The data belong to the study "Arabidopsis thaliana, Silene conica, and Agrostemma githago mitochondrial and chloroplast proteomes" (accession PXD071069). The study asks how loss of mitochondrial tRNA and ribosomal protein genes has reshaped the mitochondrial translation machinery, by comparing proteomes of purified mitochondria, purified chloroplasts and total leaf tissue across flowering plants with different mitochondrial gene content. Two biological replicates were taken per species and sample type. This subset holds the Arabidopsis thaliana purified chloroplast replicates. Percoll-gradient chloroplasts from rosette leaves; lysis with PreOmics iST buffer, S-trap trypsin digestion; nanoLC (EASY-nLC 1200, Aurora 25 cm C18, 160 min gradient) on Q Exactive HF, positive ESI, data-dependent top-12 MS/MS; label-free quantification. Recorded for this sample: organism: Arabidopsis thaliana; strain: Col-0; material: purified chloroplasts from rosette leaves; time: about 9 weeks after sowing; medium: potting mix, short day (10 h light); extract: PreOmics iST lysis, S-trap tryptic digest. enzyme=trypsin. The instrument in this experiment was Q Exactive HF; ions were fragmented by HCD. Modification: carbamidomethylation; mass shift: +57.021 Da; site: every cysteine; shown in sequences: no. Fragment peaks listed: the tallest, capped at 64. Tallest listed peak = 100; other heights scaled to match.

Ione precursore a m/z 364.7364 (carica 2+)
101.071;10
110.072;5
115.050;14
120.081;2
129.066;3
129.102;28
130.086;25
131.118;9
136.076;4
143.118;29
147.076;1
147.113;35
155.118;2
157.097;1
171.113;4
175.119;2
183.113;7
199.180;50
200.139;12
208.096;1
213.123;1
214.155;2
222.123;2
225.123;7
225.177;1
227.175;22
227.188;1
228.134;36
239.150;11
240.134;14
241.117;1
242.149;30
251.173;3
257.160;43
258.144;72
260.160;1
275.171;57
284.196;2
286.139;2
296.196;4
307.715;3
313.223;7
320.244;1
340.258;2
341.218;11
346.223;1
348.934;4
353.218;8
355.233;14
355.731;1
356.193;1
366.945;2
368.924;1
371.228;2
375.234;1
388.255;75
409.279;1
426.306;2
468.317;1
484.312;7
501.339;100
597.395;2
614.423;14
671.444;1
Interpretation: GGLLIQK
Conf.: almost certain
Chemical formula: C33H61N9O9
Monoisotopic mass: 727.4592 Da
Bond coverage: 6 of 6
Order taken from the database: none
Assigned peaks:
101.07,immonium Q
115.05,b2
129.10,y1-H2O
130.09,y1-NH3
143.12,int. GL-CO
147.11,y1
171.11,int. GL
199.18,int. LL-CO
200.14,a3
214.16,int. IQ-CO
227.18,int. LL
228.13,b3
242.15,int. IQ
251.17,y4^2
257.16,y2-H2O
258.14,y2-NH3
275.17,y2
284.20,int. GLL
307.72,y5^2
313.22,a4
340.26,int. LLI
341.22,b4
355.23,int. LIQ
355.73,precursor-H2O^2
371.23,y3-NH3
388.26,y3
468.32,int. LLIQ
484.31,y4-NH3
501.34,y4
597.40,y5-NH3
614.42,y5
671.44,y6